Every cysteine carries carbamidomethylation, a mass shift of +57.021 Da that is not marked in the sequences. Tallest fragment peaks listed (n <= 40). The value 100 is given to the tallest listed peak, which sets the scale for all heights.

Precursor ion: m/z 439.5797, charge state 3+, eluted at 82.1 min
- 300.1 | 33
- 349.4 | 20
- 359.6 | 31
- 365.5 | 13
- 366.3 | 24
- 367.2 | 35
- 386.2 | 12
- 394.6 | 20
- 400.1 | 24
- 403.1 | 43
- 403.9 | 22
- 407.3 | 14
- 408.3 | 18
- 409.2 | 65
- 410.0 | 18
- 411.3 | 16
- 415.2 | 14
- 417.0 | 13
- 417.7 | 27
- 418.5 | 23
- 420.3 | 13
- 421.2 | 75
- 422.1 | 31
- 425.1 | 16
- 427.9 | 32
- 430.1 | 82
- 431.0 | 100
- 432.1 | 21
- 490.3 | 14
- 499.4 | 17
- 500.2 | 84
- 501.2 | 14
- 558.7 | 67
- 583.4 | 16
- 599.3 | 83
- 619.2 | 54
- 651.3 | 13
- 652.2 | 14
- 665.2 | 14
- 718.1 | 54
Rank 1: TVTAMDVVYALK[Label:13C(6)]
Probability: 80%
Also possible: -
Peak labels:
500.2	y4
599.3	y5
407.3	y7^2
558.7	y10^2
619.2	b6
718.1	b7
359.6	b7^2
409.2	b8^2
501.2	y4 isotope

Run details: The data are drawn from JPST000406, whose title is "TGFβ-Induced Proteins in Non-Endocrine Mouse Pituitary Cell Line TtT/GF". Organism of origin: Mus musculus. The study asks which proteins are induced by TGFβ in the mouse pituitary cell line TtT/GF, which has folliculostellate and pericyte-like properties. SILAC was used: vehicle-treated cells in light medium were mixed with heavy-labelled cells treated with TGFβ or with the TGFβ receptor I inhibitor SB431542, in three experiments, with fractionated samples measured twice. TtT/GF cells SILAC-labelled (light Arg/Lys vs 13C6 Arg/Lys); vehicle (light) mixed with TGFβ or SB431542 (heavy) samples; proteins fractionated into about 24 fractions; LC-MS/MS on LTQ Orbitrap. Sample conditions: strain: TtT/GF; material: cultured cells; silac mix: vehicle (light) and TGFβ (heavy); fraction: fraction 11. Digestion of the proteins employed trypsin. Measured on LTQ Orbitrap. Fragments were measured at unit resolution, so match them within 0.5 m/z.